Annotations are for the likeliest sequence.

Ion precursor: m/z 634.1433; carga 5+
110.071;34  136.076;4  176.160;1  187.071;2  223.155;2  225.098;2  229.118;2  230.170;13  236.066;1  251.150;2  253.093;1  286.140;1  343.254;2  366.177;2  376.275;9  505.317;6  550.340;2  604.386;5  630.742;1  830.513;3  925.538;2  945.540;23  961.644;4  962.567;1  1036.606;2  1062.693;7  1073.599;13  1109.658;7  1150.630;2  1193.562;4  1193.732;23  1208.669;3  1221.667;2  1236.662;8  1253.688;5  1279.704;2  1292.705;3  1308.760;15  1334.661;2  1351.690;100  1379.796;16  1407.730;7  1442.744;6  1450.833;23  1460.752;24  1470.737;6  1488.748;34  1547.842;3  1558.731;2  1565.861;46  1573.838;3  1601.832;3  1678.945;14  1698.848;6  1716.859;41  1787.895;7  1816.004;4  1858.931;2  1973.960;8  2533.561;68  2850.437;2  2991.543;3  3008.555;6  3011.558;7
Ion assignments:
* 110.07 = immonium H
* 136.08 = immonium Y
* 187.07 = internal DA
* 223.16 = internal HL-CO
* 225.10 = internal DH-CO
* 229.12 = internal LD
* 230.17 = cleaved tag
* 251.15 = internal HL
* 253.09 = internal DH
* 366.18 = internal DHL
* 376.28 = y1
* 505.32 = y2
* 604.39 = y3
* 630.74 = prec-NH3^5
* 830.51 = b3
* 945.54 = b4
* 961.64 = y4
* 1062.69 = y5
* 1073.60 = b5
* 1193.73 = y6
* 1208.67 = a6
* 1236.66 = b6
* 1308.76 = y7
* 1334.66 = b7-NH3
* 1351.69 = b7
* 1379.80 = y8
* 1450.83 = y9
* 1460.75 = a8
* 1470.74 = b8-H2O
* 1488.75 = b8
* 1547.84 = y10-H2O
* 1565.86 = y10
* 1573.84 = a9
* 1601.83 = b9
* 1678.95 = y11
* 1698.85 = b10-H2O
* 1716.86 = b10
* 1787.90 = b11
* 1816.00 = y12
* 1858.93 = b12
* 1973.96 = b13
Possible identities: {"[TMT6plex]-NK[TMT6plex]EDQYDHLDAADMTK[TMT6plex]VEK[TMT6plex]": "99%"}
PTMs: a TMT 6/10/11-plex tag on the N-terminus, a TMT 6/10/11-plex tag on K2, a TMT 6/10/11-plex tag on K16 and a TMT 6/10/11-plex tag on K19
Chemical formula: C126[13C]16H228N30[15N]4O44S
Monoisotopic mass: 3165.6788 Da
Error: +0.4 ppm
Bond coverage: 16 of 18
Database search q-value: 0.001
Species: Homo sapiens

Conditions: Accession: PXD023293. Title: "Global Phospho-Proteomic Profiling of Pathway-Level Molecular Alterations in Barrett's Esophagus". Sample from Homo sapiens. Sample details: material: esophageal biopsy; multiplexed: Barrett's esophagus, paired adjacent normal and non-Barrett's control biopsies. Digestion of the proteins employed trypsin. Which instrument? Q Exactive HF-X. Multiply charged fragments may be listed at their singly charged m/z, since the data were charge-deconvoluted.